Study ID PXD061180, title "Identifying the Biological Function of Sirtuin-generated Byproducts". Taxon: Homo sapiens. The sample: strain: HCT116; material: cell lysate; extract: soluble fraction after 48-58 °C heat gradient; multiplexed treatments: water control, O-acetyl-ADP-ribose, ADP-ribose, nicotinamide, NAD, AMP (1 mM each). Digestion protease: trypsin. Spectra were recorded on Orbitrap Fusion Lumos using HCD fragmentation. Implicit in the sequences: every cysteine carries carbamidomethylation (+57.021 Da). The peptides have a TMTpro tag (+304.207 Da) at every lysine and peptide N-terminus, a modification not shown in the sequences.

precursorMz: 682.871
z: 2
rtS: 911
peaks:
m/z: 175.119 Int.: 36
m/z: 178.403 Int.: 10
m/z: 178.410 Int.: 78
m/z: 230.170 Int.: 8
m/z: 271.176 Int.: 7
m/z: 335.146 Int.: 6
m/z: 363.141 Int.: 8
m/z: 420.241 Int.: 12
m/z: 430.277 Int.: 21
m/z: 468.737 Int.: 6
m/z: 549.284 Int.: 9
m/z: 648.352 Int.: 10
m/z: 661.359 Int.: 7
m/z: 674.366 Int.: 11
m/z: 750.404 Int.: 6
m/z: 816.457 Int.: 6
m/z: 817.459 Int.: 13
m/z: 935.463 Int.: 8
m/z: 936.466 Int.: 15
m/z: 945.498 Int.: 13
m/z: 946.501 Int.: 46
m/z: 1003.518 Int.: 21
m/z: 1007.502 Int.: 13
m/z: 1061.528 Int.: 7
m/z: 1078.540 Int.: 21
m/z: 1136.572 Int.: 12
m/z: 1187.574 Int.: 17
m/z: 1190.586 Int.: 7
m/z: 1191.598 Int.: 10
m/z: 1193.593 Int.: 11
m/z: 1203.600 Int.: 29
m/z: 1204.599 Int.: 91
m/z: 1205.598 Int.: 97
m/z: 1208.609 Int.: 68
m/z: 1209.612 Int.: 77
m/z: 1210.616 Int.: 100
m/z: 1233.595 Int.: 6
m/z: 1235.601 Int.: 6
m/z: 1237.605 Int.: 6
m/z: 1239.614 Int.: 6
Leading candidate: DEVTGEAALR
ID confidence: fairly confident, 90%
Other possibilities: none close
Mods: only the fixed ones | Chemical formula: C51[13C]7H98N14[15N]2O21 | Explained intensity: 13% | Cleavages seen: 5 of 9 | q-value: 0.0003 | Protein: Tether containing UBX domain for GLUT4 (ASPSCR1, Q9BZE9) | Position in protein: 143-152 | Neutral mass: 1363.727 Da | Order taken from the database: T4-E6, A7-L9
Peak identities: 175.119 -> y1, 271.176 -> y2-NH3, 420.241 -> b1, 430.277 -> y4, 549.284 -> b2, 648.352 -> b3, 816.457 -> y8, 935.463 -> b6, 945.498 -> y9